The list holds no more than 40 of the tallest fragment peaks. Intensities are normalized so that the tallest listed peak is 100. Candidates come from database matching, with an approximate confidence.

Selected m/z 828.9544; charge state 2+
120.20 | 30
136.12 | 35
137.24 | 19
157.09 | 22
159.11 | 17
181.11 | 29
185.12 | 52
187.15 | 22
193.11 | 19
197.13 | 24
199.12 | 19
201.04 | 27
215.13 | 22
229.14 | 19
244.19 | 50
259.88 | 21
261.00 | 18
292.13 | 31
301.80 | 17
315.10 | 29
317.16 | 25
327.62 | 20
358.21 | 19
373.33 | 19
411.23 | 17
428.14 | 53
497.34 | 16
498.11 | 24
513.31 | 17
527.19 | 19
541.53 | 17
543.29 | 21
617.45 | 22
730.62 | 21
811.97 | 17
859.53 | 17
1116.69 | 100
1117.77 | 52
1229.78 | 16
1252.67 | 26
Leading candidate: IADQISDALLDEILK (more likely than not); else IADQISDALLDEIIK (less likely)
Leucine and isoleucine cannot be told apart here.
Ions assigned (best match):
1116.69: y10
428.14: b4
1117.77: y10 isotope
185.12: b2
157.09: a2
617.45: y5
730.62: y6
373.33: y3
411.23: b4-NH3
513.31: a5
541.53: b5
1229.78: y11

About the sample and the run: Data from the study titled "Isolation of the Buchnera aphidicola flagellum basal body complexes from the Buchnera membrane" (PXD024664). Material from Buchnera aphidicola str. APS (Acyrthosiphon pisum) was analysed. Conditions of this sample: strain: APS (symbiont of Acyrthosiphon pisum); material: Buchnera cells isolated from pea aphids; host: Acyrthosiphon pisum line LSR1, 4th instar. Proteins were digested with trypsin. Note that the instrument was Orbitrap Fusion. Fragment tolerance: 0.5 m/z.